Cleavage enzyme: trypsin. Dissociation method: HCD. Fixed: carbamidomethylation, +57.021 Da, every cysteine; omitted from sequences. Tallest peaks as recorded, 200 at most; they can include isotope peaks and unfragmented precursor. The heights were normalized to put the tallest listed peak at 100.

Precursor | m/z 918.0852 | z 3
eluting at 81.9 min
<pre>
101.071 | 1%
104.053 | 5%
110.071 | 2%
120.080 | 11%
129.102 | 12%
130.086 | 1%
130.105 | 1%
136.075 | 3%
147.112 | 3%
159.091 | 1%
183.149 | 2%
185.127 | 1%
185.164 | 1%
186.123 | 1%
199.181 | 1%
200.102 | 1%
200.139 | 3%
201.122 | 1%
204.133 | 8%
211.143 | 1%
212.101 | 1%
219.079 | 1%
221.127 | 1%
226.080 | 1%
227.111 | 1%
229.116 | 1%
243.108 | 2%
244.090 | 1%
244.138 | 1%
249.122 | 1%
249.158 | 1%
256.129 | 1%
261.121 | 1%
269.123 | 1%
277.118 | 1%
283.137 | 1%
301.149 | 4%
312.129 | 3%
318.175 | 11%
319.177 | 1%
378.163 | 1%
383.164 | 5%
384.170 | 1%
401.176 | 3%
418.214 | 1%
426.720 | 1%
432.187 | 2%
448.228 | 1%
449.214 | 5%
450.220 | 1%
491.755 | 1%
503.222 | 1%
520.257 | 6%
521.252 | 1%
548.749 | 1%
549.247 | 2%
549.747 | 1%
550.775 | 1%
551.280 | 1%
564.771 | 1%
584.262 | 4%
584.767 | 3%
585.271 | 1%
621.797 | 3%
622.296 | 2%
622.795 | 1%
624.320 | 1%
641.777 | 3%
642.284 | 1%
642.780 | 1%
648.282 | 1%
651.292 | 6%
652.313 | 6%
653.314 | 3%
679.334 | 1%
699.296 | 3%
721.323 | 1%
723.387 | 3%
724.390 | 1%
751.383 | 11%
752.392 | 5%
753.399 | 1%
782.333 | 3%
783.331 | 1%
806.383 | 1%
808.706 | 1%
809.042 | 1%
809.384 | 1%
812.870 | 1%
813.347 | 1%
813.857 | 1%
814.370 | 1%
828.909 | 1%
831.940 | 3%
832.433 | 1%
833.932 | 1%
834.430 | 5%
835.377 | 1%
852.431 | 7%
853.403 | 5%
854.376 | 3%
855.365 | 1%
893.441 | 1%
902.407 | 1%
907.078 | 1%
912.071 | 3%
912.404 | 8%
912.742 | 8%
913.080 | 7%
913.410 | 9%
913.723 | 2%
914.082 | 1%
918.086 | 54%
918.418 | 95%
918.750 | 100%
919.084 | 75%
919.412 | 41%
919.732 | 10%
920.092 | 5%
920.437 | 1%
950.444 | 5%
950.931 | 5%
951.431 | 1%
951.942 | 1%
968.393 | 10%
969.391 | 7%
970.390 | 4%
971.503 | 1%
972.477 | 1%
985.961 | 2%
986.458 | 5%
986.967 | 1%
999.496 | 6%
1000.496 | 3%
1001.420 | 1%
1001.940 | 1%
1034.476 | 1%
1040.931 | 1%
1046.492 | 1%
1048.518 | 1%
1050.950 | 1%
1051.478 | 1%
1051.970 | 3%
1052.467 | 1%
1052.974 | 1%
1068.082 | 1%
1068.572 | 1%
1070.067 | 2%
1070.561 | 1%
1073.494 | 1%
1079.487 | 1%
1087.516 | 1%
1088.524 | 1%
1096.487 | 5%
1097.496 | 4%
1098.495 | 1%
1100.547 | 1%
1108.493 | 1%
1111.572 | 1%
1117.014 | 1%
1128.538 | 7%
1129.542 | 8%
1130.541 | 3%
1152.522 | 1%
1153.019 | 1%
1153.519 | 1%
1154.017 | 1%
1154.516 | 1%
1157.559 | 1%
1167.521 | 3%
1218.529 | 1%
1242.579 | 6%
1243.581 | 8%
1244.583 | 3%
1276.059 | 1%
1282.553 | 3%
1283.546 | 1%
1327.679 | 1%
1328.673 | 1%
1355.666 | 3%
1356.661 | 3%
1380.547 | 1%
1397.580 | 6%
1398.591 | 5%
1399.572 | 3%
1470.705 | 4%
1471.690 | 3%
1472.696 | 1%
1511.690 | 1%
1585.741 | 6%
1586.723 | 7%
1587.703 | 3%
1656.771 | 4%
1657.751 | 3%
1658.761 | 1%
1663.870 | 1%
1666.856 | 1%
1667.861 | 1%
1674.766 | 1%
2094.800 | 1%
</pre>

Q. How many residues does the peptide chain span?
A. Length: 25 residues.

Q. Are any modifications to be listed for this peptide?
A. Negative.

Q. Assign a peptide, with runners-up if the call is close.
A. SRGFGFVTFENIDDAKDAMMAMNGK (99%)

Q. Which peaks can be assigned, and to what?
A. 104.053 (imm(M)), 120.080 (imm(F)), 129.102 (y1-H2O), 130.086 (y1-NH3), 130.105 (y1-H2O 13C), 147.112 (y1), 186.123 (y2-H2O), 200.139 (internal AK), 201.122 (internal VT), 204.133 (y2), 221.127 (internal TF-CO), 226.080 (internal EN-H2O), 227.111 (b2-NH3), 229.116 (internal ID), 244.090 (internal EN), 244.138 (b2), 249.122 (internal TF), 277.118 (internal FE), 301.149 (y3-NH3), 318.175 (y3), 319.177 (y3 13C), 378.163 (internal TFE), 418.214 (b8-NH3^2+), 426.720 (b8^2+), 432.187 (y4-NH3), 448.228 (b4), 449.214 (y4), 450.220 (y4 13C), 503.222 (y5-NH3), 520.257 (y5), 548.749 (y10^2+), 564.771 (b10^2+), 584.262 (y11^2+), 584.767 (y11^2+ 13C), 585.271 (y11^2+ 13C2), 621.797 (b11^2+), 622.296 (b11^2+ 13C), 622.795 (b11^2+ 13C2), 624.320 (a6), 641.777 (y12^2+), 642.284 (y12^2+ 13C), 642.780 (y12^2+ 13C2), 651.292 (y6), 652.313 (b6), 653.314 (b6 13C), 699.296 (y13^2+), 723.387 (a7), 724.390 (a7 13C), 751.383 (b7), 752.392 (b7 13C), 753.399 (b7 13C2), 782.333 (y7), 783.331 (y7 13C), 834.430 (b8-H2O), 852.431 (b8), 912.071 (p-H2O^3+), 912.404 (p-NH3^3+), 912.742 (p-NH3^3+ 13C), 913.080 (p-NH3^3+ 13C2), 913.410 (p-NH3^3+ 13C3), 918.086 (p^3+), 918.418 (p^3+ 13C), 918.750 (p^3+ 13C2), 919.084 (p^3+ 13C3), 950.444 (b17^2+), 968.393 (y9), 969.391 (y9 13C), 970.390 (y9 13C2), 971.503 (a9), 985.961 (b18^2+), 986.458 (b18^2+ 13C), 986.967 (b18^2+ 13C2), 999.496 (b9), 1000.496 (b9 13C), 1001.420 (y18^2+), 1050.950 (y19^2+), 1051.478 (b19^2+), 1051.970 (b19^2+ 13C), 1052.467 (b19^2+ 13C2), 1052.974 (b19^2+ 13C3), 1096.487 (y10), 1097.496 (y10 13C), 1098.495 (y10 13C2), 1100.547 (a10), 1108.493 (b20-NH3^2+), 1117.014 (b20^2+), 1128.538 (b10), 1129.542 (b10 13C), 1130.541 (b10 13C2), 1152.522 (b21^2+), 1153.019 (b21^2+ 13C), 1153.519 (b21^2+ 13C2), 1154.017 (b21^2+ 13C3), 1167.521 (y11), 1242.579 (b11), 1243.581 (b11 13C), 1244.583 (b11 13C2), 1282.553 (y12), 1283.546 (y12 13C), 1327.679 (a12), 1328.673 (a12 13C), 1355.666 (b12), 1356.661 (b12 13C), 1380.547 (y13-NH3), 1397.580 (y13), 1398.591 (y13 13C), 1470.705 (b13), 1585.741 (b14), 1656.771 (b15)

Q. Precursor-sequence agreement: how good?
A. We calculate m/z 918.0891, so the error is -4.3 ppm.